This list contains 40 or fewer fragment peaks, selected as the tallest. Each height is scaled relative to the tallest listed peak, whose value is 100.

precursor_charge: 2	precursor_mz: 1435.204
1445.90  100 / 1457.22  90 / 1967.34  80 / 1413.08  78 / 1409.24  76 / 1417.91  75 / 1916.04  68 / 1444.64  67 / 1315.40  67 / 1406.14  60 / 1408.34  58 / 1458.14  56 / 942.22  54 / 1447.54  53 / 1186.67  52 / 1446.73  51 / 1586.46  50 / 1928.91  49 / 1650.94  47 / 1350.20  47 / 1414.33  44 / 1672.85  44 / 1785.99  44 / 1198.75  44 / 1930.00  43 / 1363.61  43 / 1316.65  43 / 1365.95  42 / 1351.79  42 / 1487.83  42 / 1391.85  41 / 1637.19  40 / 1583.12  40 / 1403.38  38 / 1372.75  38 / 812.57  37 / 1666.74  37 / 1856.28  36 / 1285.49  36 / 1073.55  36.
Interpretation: IQEIQDEVNQDIEELNEELEALQK - weak
Neutral mass: 2868.393 Da
What each peak is:
1445.90  100 ? / 1457.22  90 ? / 1967.34  80 ? / 1413.08  78 ? / 1409.24  76 ? / 1417.91  75 ? / 1916.04  68 ? / 1444.64  67 y12 / 1315.40  67 ? / 1406.14  60 ? / 1408.34  58 ? / 1458.14  56 ? / 942.22  54 ? / 1447.54  53 ? / 1186.67  52 y10 / 1446.73  51 ? / 1586.46  50 ? / 1928.91  49 ? / 1650.94  47 ? / 1350.20  47 ? / 1414.33  44 ? / 1672.85  44 y14 / 1785.99  44 ? / 1198.75  44 ? / 1930.00  43 ? / 1363.61  43 ? / 1316.65  43 ? / 1365.95  42 ? / 1351.79  42 ? / 1487.83  42 ? / 1391.85  41 ? / 1637.19  40 ? / 1583.12  40 ? / 1403.38  38 ? / 1372.75  38 ? / 812.57  37 ? / 1666.74  37 ? / 1856.28  36 ? / 1285.49  36 ? / 1073.55  36 y9.

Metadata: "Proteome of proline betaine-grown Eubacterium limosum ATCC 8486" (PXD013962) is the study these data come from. This sample is of Eubacterium limosum origin. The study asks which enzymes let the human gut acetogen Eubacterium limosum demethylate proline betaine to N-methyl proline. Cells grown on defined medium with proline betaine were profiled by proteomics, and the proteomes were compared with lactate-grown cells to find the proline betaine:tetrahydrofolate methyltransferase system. Protein cleavage by trypsin. Analysis was carried out on Orbitrap Fusion. Fragment tolerance: 0.5 m/z.